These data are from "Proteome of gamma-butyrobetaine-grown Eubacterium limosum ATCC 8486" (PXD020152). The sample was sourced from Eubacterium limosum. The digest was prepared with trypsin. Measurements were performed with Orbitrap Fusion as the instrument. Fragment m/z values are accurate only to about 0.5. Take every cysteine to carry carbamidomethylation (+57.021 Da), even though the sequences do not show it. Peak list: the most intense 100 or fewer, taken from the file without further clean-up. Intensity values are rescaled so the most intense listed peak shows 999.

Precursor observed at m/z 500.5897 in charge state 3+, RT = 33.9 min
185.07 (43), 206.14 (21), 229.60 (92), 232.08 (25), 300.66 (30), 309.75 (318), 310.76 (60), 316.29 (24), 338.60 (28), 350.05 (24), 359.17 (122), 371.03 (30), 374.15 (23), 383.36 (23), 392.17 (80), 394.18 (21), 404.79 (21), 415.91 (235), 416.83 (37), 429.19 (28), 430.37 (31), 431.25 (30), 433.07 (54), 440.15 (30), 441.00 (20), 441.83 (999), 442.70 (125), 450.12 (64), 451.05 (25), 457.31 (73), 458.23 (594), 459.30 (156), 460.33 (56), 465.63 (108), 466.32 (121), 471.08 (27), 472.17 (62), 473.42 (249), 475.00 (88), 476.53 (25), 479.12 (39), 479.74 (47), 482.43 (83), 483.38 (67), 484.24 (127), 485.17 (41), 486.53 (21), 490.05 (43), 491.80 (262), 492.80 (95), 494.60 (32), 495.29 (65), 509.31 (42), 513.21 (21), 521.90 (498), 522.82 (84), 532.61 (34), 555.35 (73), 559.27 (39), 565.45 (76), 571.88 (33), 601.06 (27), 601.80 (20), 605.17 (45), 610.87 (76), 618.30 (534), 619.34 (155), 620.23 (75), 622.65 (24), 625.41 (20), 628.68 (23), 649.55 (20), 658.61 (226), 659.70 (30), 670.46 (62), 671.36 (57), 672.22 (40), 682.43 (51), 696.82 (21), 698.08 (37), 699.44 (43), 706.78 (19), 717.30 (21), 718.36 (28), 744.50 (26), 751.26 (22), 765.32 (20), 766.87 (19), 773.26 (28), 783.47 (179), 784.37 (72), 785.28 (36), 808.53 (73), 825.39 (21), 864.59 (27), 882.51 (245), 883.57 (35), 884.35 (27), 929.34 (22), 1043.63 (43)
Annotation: 232.08 [y2], 458.23 [y4], 229.60 [y4(2+)], 618.30 [y5], 309.75 [y5(2+)], 717.30 [y6], 359.17 [y6(2+)], 415.91 [y7(2+)], 473.42 [y8(2+)], 658.61 [y12(2+)], 185.07 [b2], 484.24 [b5], 555.35 [b6], 783.47 [b8], 392.17 [b8(2+)], 882.51 [b9], 441.83 [b9(2+)], 521.90 [b10(2+)], 466.32 [b5-H2O], 459.30 [y4 M+1], 485.17 [b5 M+1], 619.34 [y5 M+1], 784.37 [b8 M+1], 883.57 [b9 M+1]
Peptide call: AIDALADLVCPEGR
How sure: near certain, 99%
Alternative assignments: n/a
Chemical formula: C63H106N18O22S; Mass error: +1.5 ppm; Backbone bonds with an ion: 8 of 13; Measured neutral mass: 1498.747 Da